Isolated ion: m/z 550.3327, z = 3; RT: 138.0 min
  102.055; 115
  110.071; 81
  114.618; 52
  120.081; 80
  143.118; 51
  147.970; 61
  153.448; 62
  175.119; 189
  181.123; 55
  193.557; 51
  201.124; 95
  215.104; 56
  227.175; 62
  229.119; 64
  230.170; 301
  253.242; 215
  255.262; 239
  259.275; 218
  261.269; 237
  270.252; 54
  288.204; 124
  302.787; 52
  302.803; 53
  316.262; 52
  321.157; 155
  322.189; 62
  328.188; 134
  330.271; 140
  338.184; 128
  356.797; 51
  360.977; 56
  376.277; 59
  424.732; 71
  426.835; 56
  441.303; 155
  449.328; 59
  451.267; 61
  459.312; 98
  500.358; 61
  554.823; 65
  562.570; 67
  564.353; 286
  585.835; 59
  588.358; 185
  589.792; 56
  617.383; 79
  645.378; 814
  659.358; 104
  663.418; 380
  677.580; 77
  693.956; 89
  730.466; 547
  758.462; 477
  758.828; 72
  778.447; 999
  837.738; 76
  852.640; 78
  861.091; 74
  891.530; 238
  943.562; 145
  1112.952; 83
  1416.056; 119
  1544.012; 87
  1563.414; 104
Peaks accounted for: y1 +R (175.119); y2 +Y (338.184); y3 +I (451.267); y4 +I (564.353); y5 +V (663.418); y6 +D (778.447); y7 +I (891.530); b2 +K[TMT6plex]T (459.312); b3 +E (588.358); b4 +G (645.378); b5 +L (758.462); y2-NH3 (321.157); b2-H2O (441.303); a1 (330.271); a4 (617.383); a5 (730.466); internal ID-CO (201.124); internal DV (215.104); internal LI (227.175); internal ID (229.119); internal IDV (328.188); imm(E) (102.055); tag ion (230.170)
Shortlist:
#1 K[TMT6plex]TEGLIDVIIYR 0.99
PTMs: a TMT 6/10/11-plex tag on K1 | Backbone bonds with an ion: 10 of 11 | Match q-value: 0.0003 | Source protein: Heterogeneous nuclear ribonucleoprotein R (MGAL_10B033442, A0A8B6EPK5) | Protein positions: 261-272 | Protein's organism: Mytilus galloprovincialis | Precursor neutral mass: 1647.976 Da | Order not shown by the fragments: K1-T2

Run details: Material from Mytilus galloprovincialis was analysed. Recorded for this sample: run type: fraction series; material: gills; mixed conditions: control, solvent control (acetone) and TDCPP 10 µg/L at 7 and 28 days; extract: high pH reversed-phase peptide fraction; fraction: fraction 5. Digest: trypsin. Acquired on LTQ Orbitrap Elite.